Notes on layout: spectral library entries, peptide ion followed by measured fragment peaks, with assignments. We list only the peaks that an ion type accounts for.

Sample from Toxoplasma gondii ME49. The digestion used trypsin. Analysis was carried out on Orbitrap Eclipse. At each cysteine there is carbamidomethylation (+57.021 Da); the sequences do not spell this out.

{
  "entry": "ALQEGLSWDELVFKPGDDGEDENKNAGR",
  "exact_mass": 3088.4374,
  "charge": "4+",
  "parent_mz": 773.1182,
  "ions": [[1473.623, 63, "y14"], [1239.561, 26, "y22^2+"], [1196.051, 11, "y21^2+"], [1103.014, 27, "y20^2+"], [1089.501, 17, "y10"], [1045.504, 17, "y19^2+"], [1036.484, 8, "y19-H2O^2+"], [980.979, 18, "y18^2+"], [924.439, 29, "y17^2+"], [903.436, 11, "y8"], [883.412, 9, "y24^3+"], [874.896, 33, "y16^2+"], [826.712, 19, "y22^3+"], [801.364, 28, "y15^2+"], [797.706, 15, "y21^3+"], [792.367, 7, "y15-H2O^2+"], [788.398, 10, "y7"], [737.317, 100, "y14^2+"], [735.674, 16, "y20^3+"], [728.810, 10, "y14-NH3^2+"], [659.357, 8, "y6"], [602.768, 8, "y11^2+"], [545.248, 8, "y10^2+"], [518.189, 8, "int SWDE"], [457.231, 9, "int DELV"], [452.217, 7, "y8^2+"], [417.220, 9, "y4"], [358.161, 8, "int DEL"], [313.187, 11, "b3"], [276.171, 14, "int FK"], [274.119, 10, "int SW"], [258.108, 10, "int QE"], [246.123, 10, "int SW-CO"], [245.077, 10, "int DE"], [230.113, 9, "int QE-CO"], [185.128, 16, "b2"], [175.120, 8, "y1"], [159.091, 21, "imm(W)"], [157.133, 35, "a2"], [120.080, 9, "imm(F)"]]
}
Est. probability: 99%

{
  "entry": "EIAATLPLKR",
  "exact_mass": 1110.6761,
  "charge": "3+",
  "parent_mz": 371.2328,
  "ions": [[798.519, 3, "y7"], [727.483, 20, "y6"], [626.435, 15, "y5"], [513.349, 100, "y4"], [416.298, 10, "y3"], [399.765, 4, "y7^2+"], [399.272, 2, "y3-NH3"], [390.760, 3, "y7-H2O^2+"], [313.722, 5, "y5^2+"], [303.214, 5, "y2"], [296.159, 4, "b3-H2O"], [286.188, 5, "y2-NH3"], [257.179, 27, "y4^2+"], [244.130, 14, "int AAT"], [226.119, 12, "int AAT-H2O"], [225.123, 3, "b2-H2O"], [215.139, 30, "a2"], [211.145, 3, "int LP"], [183.149, 5, "int LP-CO"], [175.119, 35, "y1"], [173.092, 5, "int AT"], [158.092, 3, "y1-NH3"], [155.081, 4, "int AT-H2O"], [145.097, 3, "int AT-CO"], [143.081, 9, "int AA"], [115.086, 15, "int AA-CO"], [112.087, 3, "imm(R-NH3)"], [102.055, 5, "a1"], [86.096, 64, "imm(L/I)"], [84.081, 5, "imm(K-NH3)"], [84.044, 19, "imm(E-H2O)"]]
}
Est. probability: 99%

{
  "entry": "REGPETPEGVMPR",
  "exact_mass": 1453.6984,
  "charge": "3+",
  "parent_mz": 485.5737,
  "ions": [[953.433, 9, "b9"], [785.399, 72, "y7"], [688.346, 68, "y6"], [670.321, 80, "b6"], [652.305, 29, "b6-H2O"], [642.320, 35, "a6"], [569.269, 96, "b5"], [559.304, 100, "y5"], [541.273, 29, "a5"], [403.214, 21, "y3"], [393.203, 44, "y7^2+"], [384.197, 12, "y7-H2O^2+"], [343.173, 29, "b3"], [284.126, 7, "int EGP"], [272.171, 21, "y2"], [255.145, 23, "y2-NH3"], [175.119, 30, "y1"], [158.092, 6, "y1-NH3"]]
}
Est. probability: 99%

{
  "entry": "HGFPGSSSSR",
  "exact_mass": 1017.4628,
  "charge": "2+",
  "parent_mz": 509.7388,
  "ions": [[881.408, 64, "y9"], [824.390, 36, "y8"], [677.322, 100, "y7"], [580.264, 6, "y6"], [500.735, 10, "parent-H2O^2+"], [342.156, 39, "b3"], [339.167, 6, "y7^2+"], [324.146, 39, "b3-H2O"], [195.087, 48, "b2"], [175.119, 13, "y1"], [167.093, 9, "a2"], [120.080, 5, "imm(F)"], [110.071, 56, "imm(H)"]]
}
Est. probability: 99%